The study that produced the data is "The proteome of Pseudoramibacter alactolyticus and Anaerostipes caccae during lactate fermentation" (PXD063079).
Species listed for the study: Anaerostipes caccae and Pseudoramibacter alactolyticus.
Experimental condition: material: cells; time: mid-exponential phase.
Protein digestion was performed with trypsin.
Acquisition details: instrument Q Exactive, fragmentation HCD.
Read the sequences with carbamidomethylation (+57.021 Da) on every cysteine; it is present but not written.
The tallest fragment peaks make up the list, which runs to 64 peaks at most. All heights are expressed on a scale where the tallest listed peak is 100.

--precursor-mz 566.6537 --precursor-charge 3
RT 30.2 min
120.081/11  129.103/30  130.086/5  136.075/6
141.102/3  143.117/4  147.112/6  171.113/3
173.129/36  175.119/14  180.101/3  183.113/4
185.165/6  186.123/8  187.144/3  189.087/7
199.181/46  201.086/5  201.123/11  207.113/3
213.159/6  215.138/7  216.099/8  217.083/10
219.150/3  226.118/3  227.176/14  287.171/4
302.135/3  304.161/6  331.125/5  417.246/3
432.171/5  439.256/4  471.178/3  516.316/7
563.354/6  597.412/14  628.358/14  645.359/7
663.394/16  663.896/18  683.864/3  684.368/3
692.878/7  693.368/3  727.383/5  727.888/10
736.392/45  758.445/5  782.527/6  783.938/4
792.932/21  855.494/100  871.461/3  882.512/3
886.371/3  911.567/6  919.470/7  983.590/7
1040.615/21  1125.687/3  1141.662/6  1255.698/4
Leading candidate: ILSENTGKPLEVIER, firm, 99%
Monoisotopic mass: 1696.9359 Da
Precursor error: +2.0 ppm
Bonds covered: 14 of 14
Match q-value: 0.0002
Species: Anaerostipes caccae
Observed mass: 1696.939 Da
Order taken from the database: none
What each peak is:
173.129 internal-LS-28
175.119 y1
183.113 internal-LS-18
185.165 internal-VI-28
186.123 internal-GK
189.087 internal-SE-28
199.181 a2
201.123 internal-LS
213.159 internal-VI
216.099 internal-NT
217.083 internal-SE
227.176 b2
287.171 internal-TGK
304.161 y2
331.125 internal-SEN
417.246 y3
432.171 internal-SENT
439.256 internal-PLEV
516.316 y4
628.358 y11(2+)
645.359 y5
683.864 y12-18(2+)
684.368 y12-17(2+)
692.878 y12(2+)
727.383 y13-18(2+)
727.888 y13-17(2+)
736.392 y13(2+)
758.445 y6
783.938 y14-18(2+)
792.932 y14(2+)
855.494 y7
983.590 y8
1040.615 y9
1141.662 y10
1255.698 y11